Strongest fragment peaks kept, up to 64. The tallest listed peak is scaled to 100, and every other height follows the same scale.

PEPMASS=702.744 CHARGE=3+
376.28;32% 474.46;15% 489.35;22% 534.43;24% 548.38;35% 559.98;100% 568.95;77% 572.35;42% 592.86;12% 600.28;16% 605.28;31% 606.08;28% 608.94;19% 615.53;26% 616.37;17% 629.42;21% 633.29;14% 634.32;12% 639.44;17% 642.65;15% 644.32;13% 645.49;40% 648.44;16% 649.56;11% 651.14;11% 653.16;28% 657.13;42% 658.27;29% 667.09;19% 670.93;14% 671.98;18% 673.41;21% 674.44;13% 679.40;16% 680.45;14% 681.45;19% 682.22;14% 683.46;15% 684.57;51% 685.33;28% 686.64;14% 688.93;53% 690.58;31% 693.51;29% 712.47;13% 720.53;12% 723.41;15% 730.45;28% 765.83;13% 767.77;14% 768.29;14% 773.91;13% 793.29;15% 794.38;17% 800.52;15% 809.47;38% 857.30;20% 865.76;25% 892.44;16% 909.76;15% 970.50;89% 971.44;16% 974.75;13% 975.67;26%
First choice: [TMT6plex]-C[Carbamidomethyl]PLPC[Carbamidomethyl]IPPLVGTPVK[TMT6plex]
Confidence: near certain
Theoretical neutral mass: 2105.2147 Da
Explained intensity: 28%
Cleavages seen: 8 of 14
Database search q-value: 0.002
Source protein: Rac GTPase-activating protein 1 (Racgap1, Q9WVM1)
Protein positions: 332-346
Organism: Mus musculus
Neutral mass: 2105.210 Da
Order taken from the database: C1-L3, P4-I6, P8-L9, P13-V14
Peaks accounted for: 376.28 y1, 534.43 b7^2, 568.95 y9^2, 572.35 y3, 600.28 b3, 639.44 b9^2, 673.41 y4, 679.40 b4-H2O, 688.93 b10^2, 712.47 y5-H2O, 730.45 y5, 970.50 b6, 971.44 b6 iso1

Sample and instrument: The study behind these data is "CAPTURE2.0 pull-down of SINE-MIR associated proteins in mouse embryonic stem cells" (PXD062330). In terms of species, the sample is from Mus musculus. The study asks which proteins associate with MIR (a SINE transposable element family) in mouse embryonic stem cells. Cell lines expressing biotinylated dCas9 with MIR-targeting sgRNAs were used for CAPTURE2.0 biotin pull-down, and the captured proteins were quantified by TMT-labelled mass spectrometry, with the conditions multiplexed in one run. Sample details: strain: embryonic stem cells; material: cells; extract: CAPTURE2.0 biotin pull-down (biotinylated dCas9 with MIR-targeting sgRNAs). The enzyme used for digestion was trypsin. Fragmentation: CID; instrument: Orbitrap Eclipse. Fragments were measured at unit resolution, so match them within 0.5 m/z.